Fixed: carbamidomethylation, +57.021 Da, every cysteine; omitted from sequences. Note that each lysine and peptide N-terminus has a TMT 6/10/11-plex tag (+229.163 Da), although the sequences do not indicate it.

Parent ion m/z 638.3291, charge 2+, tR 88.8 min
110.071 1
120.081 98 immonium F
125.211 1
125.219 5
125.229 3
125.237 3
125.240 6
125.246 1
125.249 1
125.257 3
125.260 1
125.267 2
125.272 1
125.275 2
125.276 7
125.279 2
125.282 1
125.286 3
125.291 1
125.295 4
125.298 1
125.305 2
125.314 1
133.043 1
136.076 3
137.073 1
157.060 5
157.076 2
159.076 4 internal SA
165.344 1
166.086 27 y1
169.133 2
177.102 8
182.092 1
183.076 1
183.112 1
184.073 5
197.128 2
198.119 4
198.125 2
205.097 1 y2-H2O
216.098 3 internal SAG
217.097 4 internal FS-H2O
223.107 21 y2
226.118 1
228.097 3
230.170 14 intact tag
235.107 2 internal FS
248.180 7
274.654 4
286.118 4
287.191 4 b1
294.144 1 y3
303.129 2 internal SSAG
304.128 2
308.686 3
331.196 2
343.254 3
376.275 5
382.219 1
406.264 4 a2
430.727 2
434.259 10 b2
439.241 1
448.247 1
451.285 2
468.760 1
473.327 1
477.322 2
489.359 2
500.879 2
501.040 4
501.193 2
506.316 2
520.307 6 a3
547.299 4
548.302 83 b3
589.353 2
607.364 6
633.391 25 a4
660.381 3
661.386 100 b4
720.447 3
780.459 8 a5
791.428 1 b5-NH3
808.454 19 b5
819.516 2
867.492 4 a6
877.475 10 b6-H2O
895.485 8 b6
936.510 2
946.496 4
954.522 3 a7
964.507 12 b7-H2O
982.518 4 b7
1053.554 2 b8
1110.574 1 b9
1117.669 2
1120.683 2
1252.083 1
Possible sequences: {"GFNLFSSAGF": 0.99}
PTMs: only the fixed ones; Chemical formula: C58[13C]4H87N12[15N]O16; Intensity explained: 72%; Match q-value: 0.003; Observed mass: 1274.644 Da; Specificity: one end was not made by the enzyme; Order not fixed by the main ion series: none

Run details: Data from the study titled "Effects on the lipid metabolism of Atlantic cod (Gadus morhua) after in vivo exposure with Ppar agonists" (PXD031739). Sample origin: Gadus morhua. Liver lysed in urea, trypsin digested, TMT 10-plex labelled, high-pH reversed-phase fractionated into 8 fractions, 2-hour nano-LC gradient, Q Exactive HF. Experimental condition: material: liver. enzyme=trypsin. Method used for fragmentation: HCD.